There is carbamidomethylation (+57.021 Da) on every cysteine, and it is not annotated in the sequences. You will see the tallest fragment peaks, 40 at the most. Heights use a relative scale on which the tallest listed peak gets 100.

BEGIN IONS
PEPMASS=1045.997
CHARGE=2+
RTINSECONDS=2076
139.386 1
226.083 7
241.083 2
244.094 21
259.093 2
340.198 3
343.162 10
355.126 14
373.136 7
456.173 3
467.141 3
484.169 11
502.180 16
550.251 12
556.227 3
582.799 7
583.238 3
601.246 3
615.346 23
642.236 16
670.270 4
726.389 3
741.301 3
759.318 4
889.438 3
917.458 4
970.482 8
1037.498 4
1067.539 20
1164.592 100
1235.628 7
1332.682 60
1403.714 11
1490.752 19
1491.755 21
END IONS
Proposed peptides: {"EENEVSAPAPPPEEPNKEK": "99%"}
Molecular formula: C89H139N23O35; Share of listed intensity explained: 91%; From protein: Myosin-binding protein C, slow-type (Mybpc1, Q6P6L5); Precursor neutral mass: 2089.979 Da; Order taken from the database: P12-E14, P15-K19
Ions assigned:
ion	m/z
y10+	1164.59
y12+	1332.68
y5+	615.35
y14+ iso1	1491.76
int. EN	244.09
y9+	1067.54
y14+	1490.75
b4+	502.18
b3-H2O+	355.13
int. PPPEE	550.25
b4-H2O+	484.17
y13+	1403.71
int. NEV	343.16
y8+	970.48
b3+	373.14
y11+	1235.63
int. EN-H2O	226.08
y10++	582.80
b6-H2O+	670.27
b7+	759.32
b5+	601.25
b5-H2O+	583.24
b7-H2O+	741.30
int. PNK	340.20
b2+	259.09
b2-H2O+	241.08

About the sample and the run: Sampled organism(s): Mus musculus. Laser microdissection of type I and II soleus fiber sarcoplasm; formic acid lysis, reduction/alkylation, tryptic digestion; ~200 ng peptides on UltiMate 3000 nano LC coupled to Q Exactive, label-free DDA; Mascot search, spectral counting. Digest: trypsin. MS instrument: Q Exactive.